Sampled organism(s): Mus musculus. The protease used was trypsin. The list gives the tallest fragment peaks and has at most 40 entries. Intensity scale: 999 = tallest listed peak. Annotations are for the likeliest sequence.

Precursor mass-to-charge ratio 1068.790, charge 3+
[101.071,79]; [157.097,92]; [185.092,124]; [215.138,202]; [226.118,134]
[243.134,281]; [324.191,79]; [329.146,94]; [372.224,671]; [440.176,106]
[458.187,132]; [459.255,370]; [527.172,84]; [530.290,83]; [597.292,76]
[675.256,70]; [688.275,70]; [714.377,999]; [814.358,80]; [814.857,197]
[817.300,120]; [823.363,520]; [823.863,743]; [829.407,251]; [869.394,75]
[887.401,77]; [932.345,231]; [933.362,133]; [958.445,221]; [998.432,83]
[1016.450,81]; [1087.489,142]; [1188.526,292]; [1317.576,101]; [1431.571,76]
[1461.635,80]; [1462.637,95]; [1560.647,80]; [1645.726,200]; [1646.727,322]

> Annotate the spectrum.
714.377 -> y7; 823.863 -> y16²⁺ isotope; 372.224 -> y3; 823.363 -> y16²⁺; 459.255 -> y4; 1646.727 -> y16 isotope; 1188.526 -> y11; 243.134 -> b2; 829.407 -> y8; 958.445 -> y9; 215.138 -> a2; 1645.726 -> y16; 814.857 -> y16-NH3²⁺; 1087.489 -> y10; 226.118 -> int(QP); 458.187 -> int(PSGSE); 185.092 -> int(PS); 1317.576 -> y12; 1462.637 -> y14 isotope; 329.146 -> int(PSGS); 157.097 -> int(VG); 530.290 -> y5; 998.432 -> b10-H2O; 1016.450 -> b10; 814.358 -> y16-H2O²⁺; 1461.635 -> y14; 324.191 -> b3-H2O; 101.071 -> Imm-Q; 887.401 -> b9; 1431.571 -> b14; 597.292 -> b6-H2O; 869.394 -> b9-H2O

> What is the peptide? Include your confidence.
ELVGDTGSQEGDNEQPSGSETEEDPSASPQK (99%)

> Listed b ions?
b2, b9, b10 and b14.

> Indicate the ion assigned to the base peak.
That peak, m/z 714.377, is y7: the last 7 residues (PSASPQK), charge 1+.